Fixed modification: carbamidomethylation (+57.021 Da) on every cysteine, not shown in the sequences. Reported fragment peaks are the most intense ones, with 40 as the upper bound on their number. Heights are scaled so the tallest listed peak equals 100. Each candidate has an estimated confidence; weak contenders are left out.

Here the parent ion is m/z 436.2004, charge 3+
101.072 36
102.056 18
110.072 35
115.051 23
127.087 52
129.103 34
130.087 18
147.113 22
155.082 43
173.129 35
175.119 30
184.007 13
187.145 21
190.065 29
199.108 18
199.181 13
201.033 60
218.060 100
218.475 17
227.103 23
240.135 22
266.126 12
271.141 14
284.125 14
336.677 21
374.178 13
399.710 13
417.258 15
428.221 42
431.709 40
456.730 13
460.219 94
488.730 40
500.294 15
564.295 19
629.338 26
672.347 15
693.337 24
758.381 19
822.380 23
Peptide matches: {"GCLGPEEM(+15.99)K(+114.04)R": "secure, 99%"}
Elemental formula: C51H87N17O19S2; Monoisotopic mass: 1305.5806 Da; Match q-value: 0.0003; Protein's organism: Homo sapiens; Measured neutral mass: 1305.579 Da; Stretches of unproven order: G1-C2
Matched peaks: Imm-E (102.06) | y1 (175.12) | a2 (190.07) | b2 (218.06) | GPE internal (284.13) | y2 (417.26) | y6-64^2+ (428.22) | y7-64^2+ (456.73) | y6^2+ (460.22) | y7^2+ (488.73) | y3-64 (500.29) | y3 (564.30) | y4-64 (629.34) | y4 (693.34) | y5-64 (758.38) | y5 (822.38)

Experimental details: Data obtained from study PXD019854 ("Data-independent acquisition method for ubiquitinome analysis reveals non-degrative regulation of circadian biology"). Sample origin: Homo sapiens. Experimental condition: strain: U2OS; material: cells; treatment: MG132 (proteasome inhibitor); dose: 10 µM; time: 4 h; medium: DMEM with 10% fetal bovine serum; extract: diGly (K-ε-GG) antibody enrichment; fraction: pool P2. Protein cleavage by trypsin. How were the spectra acquired? On Q Exactive, using HCD.